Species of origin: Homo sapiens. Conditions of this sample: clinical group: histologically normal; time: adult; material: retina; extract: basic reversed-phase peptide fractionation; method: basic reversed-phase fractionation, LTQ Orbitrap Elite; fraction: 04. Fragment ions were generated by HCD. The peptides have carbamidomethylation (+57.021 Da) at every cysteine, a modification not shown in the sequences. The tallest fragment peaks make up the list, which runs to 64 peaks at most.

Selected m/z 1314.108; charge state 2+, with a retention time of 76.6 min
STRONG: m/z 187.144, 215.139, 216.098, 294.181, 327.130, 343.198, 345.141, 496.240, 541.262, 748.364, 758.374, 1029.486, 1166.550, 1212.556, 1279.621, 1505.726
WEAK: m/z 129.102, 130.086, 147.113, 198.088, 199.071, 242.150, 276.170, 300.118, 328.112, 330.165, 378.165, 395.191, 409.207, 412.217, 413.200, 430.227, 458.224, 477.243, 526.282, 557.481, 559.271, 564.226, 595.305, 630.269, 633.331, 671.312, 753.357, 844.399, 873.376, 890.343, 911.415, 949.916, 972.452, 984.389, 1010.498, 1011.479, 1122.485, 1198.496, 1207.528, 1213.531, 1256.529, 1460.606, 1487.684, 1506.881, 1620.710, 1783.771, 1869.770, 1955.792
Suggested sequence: TIQSELGDYDPELHGVDYVSDFK
Certainty: confident, 99%
Modifications: none; Chemical formula: C117H171N27O42; Calculated mass: 2626.2075 Da; Explained intensity: 74%; Bonds covered: 17 of 22; Residues whose order the peaks leave open: T1-I2, L6-G7, Y9-D10, P11-E12, V16-D17
Assigned peaks:
  129.102 y1-H2O
  130.086 y1-NH3
  147.113 y1
  187.144 a2
  198.088 internal QS-H2O
  215.139 b2
  216.098 internal QS
  242.150 internal IQ
  276.170 y2-H2O
  294.181 y2
  327.130 internal QSE-H2O
  330.165 internal SEL
  343.198 b3
  345.141 internal QSE
  378.165 internal VDY
  409.207 y3
  412.217 b4-H2O
  413.200 b4-NH3
  430.227 b4
  458.224 internal IQSE
  477.243 internal PELH
  496.240 y4
  541.262 b5-H2O
  559.271 b5
  595.305 y5
  633.331 internal PELHGV
  753.357 y13(2+)
  758.374 y6
  844.399 b8
  949.916 y16(2+)
  972.452 y8
  1011.479 y9-H2O
  1029.486 y9
  1122.485 b10
  1166.550 y10
  1279.621 y11
  1505.726 y13